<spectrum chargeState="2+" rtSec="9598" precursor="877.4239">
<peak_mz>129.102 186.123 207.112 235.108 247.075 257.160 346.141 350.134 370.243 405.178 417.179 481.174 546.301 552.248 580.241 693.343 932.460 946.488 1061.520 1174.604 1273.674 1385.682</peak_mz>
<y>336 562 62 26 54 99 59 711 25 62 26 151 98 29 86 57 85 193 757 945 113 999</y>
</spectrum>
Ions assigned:
y6 546.301
y10 946.488
y11 1061.520
y12 1174.604
y13 1273.674
b2 235.108
b3 350.134
b4 481.174
b5 580.241
a2 207.112
a5 552.248
internal DM 247.075
internal DMV 346.141
Peptide matches:
- AYDMVLN(+0.98)GTELGGGSIR (good)
Modified residues: deamidation on N7 | Chemical formula: C74H120N20O27S | Calculated mass: 1752.8353 Da | Precursor error: -1.1 ppm | Explained intensity: 59% | Protein match: Aspartate--tRNA(Asp/Asn) ligase (aspS, Q88NJ4) | Position in protein: 474-490 | Neutral mass: 1752.833 Da

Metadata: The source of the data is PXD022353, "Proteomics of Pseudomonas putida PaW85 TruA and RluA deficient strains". Species of origin: Pseudomonas putida KT2440. The study asks how loss of the tRNA pseudouridine synthases TruA or RluA changes the proteome of Pseudomonas putida, in relation to an elevated mutation frequency. Wild-type, truA deletion and rluA deletion strains were grown in three independent cultures each to mid-log phase and compared by label-free whole-cell proteomics. Sample conditions: strain: PaW85 (KT2440 isogenic); material: whole cells; genotype: wild type; medium: M9 glucose + casamino acids; time: mid-log phase. Digestion was done with trypsin. The instrument used was LTQ Orbitrap XL.